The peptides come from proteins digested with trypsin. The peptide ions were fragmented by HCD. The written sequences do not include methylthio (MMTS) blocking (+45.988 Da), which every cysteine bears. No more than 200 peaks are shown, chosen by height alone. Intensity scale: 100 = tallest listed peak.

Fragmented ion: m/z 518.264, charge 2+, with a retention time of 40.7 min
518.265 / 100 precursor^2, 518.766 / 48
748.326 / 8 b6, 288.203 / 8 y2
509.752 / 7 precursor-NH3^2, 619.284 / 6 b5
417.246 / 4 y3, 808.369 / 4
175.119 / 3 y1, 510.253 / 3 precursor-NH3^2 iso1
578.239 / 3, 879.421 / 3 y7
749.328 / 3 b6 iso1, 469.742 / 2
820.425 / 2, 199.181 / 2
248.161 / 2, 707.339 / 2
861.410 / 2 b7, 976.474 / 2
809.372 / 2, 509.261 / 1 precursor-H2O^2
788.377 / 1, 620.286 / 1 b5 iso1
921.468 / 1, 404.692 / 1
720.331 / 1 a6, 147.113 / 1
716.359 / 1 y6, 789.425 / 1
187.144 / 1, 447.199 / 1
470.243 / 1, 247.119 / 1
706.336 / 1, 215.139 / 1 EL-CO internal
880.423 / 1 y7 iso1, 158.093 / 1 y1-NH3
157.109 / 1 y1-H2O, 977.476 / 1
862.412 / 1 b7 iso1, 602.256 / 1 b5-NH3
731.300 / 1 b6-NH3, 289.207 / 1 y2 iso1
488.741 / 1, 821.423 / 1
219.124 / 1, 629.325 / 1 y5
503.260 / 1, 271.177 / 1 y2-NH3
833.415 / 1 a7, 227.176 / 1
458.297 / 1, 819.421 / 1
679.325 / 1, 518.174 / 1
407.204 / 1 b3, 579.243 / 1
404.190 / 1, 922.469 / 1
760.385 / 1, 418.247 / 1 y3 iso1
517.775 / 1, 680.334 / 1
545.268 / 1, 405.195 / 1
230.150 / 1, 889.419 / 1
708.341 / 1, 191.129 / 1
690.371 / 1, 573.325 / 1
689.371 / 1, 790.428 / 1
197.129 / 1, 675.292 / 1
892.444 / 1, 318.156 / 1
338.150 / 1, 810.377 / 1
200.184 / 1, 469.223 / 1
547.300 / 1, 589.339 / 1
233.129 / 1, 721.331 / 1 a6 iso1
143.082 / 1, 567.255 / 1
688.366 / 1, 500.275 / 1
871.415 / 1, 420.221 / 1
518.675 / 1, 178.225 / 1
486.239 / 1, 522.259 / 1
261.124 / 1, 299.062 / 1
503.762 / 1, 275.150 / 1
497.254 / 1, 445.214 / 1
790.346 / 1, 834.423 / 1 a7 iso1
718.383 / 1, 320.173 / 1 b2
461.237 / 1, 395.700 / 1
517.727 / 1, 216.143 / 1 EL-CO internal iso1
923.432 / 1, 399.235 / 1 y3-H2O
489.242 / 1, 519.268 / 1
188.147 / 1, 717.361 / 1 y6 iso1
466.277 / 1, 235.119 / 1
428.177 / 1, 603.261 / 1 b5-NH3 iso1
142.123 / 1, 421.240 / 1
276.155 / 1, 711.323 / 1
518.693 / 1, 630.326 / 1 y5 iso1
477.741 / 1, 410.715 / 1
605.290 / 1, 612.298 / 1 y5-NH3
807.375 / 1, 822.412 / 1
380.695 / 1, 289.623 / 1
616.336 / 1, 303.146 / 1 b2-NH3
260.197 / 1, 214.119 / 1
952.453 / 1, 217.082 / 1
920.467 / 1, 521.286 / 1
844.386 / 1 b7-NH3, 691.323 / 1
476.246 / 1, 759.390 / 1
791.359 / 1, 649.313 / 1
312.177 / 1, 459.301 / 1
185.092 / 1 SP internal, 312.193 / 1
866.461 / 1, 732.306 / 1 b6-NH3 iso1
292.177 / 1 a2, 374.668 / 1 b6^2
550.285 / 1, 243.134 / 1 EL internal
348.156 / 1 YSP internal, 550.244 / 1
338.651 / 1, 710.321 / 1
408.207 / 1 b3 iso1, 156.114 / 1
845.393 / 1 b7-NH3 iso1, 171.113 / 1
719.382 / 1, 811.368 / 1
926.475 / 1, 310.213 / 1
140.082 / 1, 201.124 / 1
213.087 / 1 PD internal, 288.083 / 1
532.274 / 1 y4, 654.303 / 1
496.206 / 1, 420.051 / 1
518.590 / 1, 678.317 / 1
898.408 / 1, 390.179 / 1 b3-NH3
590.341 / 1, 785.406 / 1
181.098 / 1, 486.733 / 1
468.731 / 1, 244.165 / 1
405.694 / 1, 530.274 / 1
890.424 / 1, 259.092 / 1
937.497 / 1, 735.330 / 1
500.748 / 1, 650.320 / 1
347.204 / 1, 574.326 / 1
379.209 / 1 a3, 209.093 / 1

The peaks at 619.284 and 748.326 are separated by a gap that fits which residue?
The gap comes to 129.042. The residue that fits is glutamate (E), residue mass 129.043.

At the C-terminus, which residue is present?
Arginine, symbol R.

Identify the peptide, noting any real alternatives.
RYSPDELR
Match confidence: high, 99%

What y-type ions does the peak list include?
y1, y2, y3, y4, y5, y6 and y7.

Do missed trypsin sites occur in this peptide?
No cut occurred after R1, so the count is 1.